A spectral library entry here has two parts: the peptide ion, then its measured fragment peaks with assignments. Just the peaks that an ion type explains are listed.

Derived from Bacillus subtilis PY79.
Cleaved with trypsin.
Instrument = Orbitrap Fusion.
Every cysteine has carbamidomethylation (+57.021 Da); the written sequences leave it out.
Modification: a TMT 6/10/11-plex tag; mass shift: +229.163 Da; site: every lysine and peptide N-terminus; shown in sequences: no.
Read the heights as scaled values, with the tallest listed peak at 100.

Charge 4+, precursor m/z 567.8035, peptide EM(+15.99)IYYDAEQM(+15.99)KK
m=136.08 h=100 imm. Y | m=230.17 h=33 cleaved tag | m=279.10 h=8 int(YD) | m=359.21 h=21 b1 | m=376.28 h=34 y1 | m=442.25 h=21 b2-CH4SO
m=506.25 h=86 b2 | m=555.34 h=16 b3-CH4SO | m=591.34 h=48 a3 | m=619.33 h=86 b3 | m=718.40 h=13 b4-CH4SO | m=733.54 h=19 y2
m=754.40 h=11 a4 | m=782.40 h=37 b4 | m=816.57 h=19 y3-CH4SO | m=880.57 h=12 y3 | m=944.63 h=41 y4-CH4SO | m=991.60 h=5 y4-NH3
m=996.49 h=10 b6-CH4SO | m=1008.63 h=20 y4 | m=1060.49 h=10 b6 | m=1073.67 h=29 y5-CH4SO | m=1137.67 h=17 y5 | m=1144.71 h=54 y6-CH4SO
m=1208.71 h=24 y6 | m=1259.74 h=67 y7-CH4SO | m=1323.74 h=29 y7 | m=1422.80 h=66 y8-CH4SO | m=1486.80 h=25 y8 | m=1585.87 h=9 y9-CH4SO
Confidence: high, 99%

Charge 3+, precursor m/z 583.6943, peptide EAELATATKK
m=230.17 h=22 cleaved tag | m=331.22 h=3 a1 | m=359.21 h=6 b1 | m=376.28 h=8 y1 | m=430.25 h=3 b2 | m=531.30 h=2 a3
m=559.29 h=10 b3 | m=644.38 h=1 a4 | m=672.38 h=7 b4 | m=695.94 h=4 y9²⁺ | m=733.54 h=3 y2 | m=743.42 h=6 b5
m=826.46 h=2 b6-H2O | m=834.58 h=5 y3 | m=844.47 h=3 b6 | m=897.49 h=1 b7-H2O | m=905.62 h=5 y4 | m=915.50 h=2 b7
m=1006.67 h=8 y5 | m=1016.55 h=2 b8 | m=1077.71 h=8 y6 | m=1190.79 h=6 y7 | m=1319.83 h=3 y8 | m=1373.81 h=2 b9
m=1749.08 h=100 parent
Confidence: high, 99%

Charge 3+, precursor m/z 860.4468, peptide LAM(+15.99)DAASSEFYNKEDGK
m=120.08 h=6 imm. F | m=230.17 h=100 cleaved tag | m=315.26 h=29 a1 | m=343.26 h=25 b1 | m=376.28 h=22 y1 | m=414.29 h=23 b2
m=433.30 h=60 y2 | m=497.33 h=5 b3-CH4SO | m=548.33 h=14 y3 | m=612.36 h=34 b4-CH4SO | m=676.36 h=6 b4 | m=677.37 h=11 y4
m=683.39 h=9 b5-CH4SO | m=729.91 h=6 y8²⁺ | m=754.43 h=9 b6-CH4SO | m=837.94 h=4 y10²⁺ | m=841.46 h=4 b7-CH4SO | m=1010.01 h=7 y14²⁺
m=1034.63 h=9 y5 | m=1057.54 h=10 b9-CH4SO | m=1148.67 h=4 y6 | m=1587.84 h=4 y9 | m=1761.91 h=7 y11 | m=1902.98 h=19 b13
m=2102.05 h=8 y15-CH4SO | m=2173.09 h=7 y16-CH4SO
Confidence: high, 99%

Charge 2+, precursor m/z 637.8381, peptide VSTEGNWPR
m=112.09 h=3 imm. R-NH3 | m=158.09 h=5 y1-NH3 | m=159.09 h=35 imm. W | m=175.12 h=10 y1 | m=230.17 h=61 cleaved tag | m=255.15 h=33 y2-NH3
m=272.17 h=17 y2 | m=301.24 h=19 a1 | m=329.24 h=18 b1 | m=388.28 h=2 a2 | m=416.27 h=9 b2 | m=441.23 h=8 y3-NH3
m=458.25 h=6 y3 | m=489.33 h=3 a3 | m=499.31 h=4 b3-H2O | m=517.32 h=9 b3 | m=555.27 h=5 y4-NH3 | m=618.37 h=6 a4
m=628.35 h=2 b4-H2O | m=628.84 h=2 parent-H2O²⁺ | m=629.32 h=28 y5 | m=646.36 h=18 b4 | m=703.39 h=23 b5 | m=758.36 h=5 y6
m=789.43 h=24 a6 | m=799.42 h=2 b6-H2O | m=817.43 h=67 b6 | m=859.41 h=8 y7 | m=928.43 h=2 y8-H2O | m=946.44 h=37 y8
m=975.51 h=16 a7 | m=1003.51 h=9 b7 | m=1274.67 h=100 parent
Confidence: high, 99%

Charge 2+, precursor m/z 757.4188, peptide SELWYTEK
m=159.09 h=8 imm. W | m=230.17 h=90 cleaved tag | m=289.21 h=12 a1 | m=317.20 h=24 b1 | m=376.28 h=37 y1 | m=418.25 h=33 a2
m=428.23 h=5 b2-H2O | m=446.25 h=100 b2 | m=505.32 h=16 y2 | m=531.34 h=24 a3 | m=559.33 h=75 b3 | m=606.37 h=39 y3
m=717.42 h=27 a4 | m=745.41 h=54 b4 | m=748.41 h=4 parent-H2O²⁺ | m=751.42 h=4 y4-H2O | m=769.43 h=46 y4 | m=880.48 h=12 a5
m=908.47 h=30 b5 | m=955.51 h=31 y5 | m=981.52 h=4 a6 | m=991.51 h=6 b6-H2O | m=1009.52 h=10 b6 | m=1068.59 h=10 y6
m=1120.55 h=3 b7-H2O | m=1138.57 h=9 b7 | m=1197.63 h=4 y7
Confidence: high, 99%

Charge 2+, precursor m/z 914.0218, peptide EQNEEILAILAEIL
m=102.06 h=3 imm. E | m=157.13 h=4 int(LA-CO) | m=185.13 h=5 int(LA) | m=201.09 h=4 int(AE) | m=227.18 h=3 y2-H2O | m=230.17 h=26 cleaved tag
m=298.21 h=2 int(ILA) | m=314.17 h=3 int(LAE) | m=601.32 h=4 b3 | m=730.36 h=9 b4 | m=831.41 h=4 a5 | m=859.40 h=100 b5
m=944.49 h=3 a6 | m=954.48 h=3 b6-H2O | m=972.49 h=74 b6 | m=1057.57 h=2 a7 | m=1085.57 h=20 b7 | m=1156.61 h=42 b8
m=1269.69 h=4 b9
Confidence: high, 99%